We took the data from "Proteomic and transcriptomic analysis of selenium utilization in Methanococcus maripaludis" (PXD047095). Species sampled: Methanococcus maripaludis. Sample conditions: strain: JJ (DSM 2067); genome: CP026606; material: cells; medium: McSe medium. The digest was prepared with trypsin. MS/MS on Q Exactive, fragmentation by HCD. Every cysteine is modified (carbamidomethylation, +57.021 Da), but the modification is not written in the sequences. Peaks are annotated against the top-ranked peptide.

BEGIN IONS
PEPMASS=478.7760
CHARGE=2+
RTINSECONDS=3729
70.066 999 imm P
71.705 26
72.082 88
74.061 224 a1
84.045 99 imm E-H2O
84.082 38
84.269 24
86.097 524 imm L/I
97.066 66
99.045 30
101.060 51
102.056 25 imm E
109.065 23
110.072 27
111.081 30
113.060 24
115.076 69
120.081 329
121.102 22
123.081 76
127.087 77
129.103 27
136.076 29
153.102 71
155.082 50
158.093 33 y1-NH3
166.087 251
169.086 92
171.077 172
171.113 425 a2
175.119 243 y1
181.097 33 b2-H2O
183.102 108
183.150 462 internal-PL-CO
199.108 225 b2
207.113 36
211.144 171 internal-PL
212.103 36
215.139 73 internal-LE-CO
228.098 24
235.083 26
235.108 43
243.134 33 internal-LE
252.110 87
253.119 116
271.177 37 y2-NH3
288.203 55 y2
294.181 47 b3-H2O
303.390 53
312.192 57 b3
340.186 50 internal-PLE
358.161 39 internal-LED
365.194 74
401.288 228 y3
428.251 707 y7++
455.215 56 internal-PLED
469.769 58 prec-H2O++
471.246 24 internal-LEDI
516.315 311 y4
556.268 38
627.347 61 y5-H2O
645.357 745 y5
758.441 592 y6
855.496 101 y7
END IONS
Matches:
#1 TPLEDIIR (confidence 0.75)
#2 TPIEDIIR (confidence 0.25)
Leucine and isoleucine cannot be told apart here.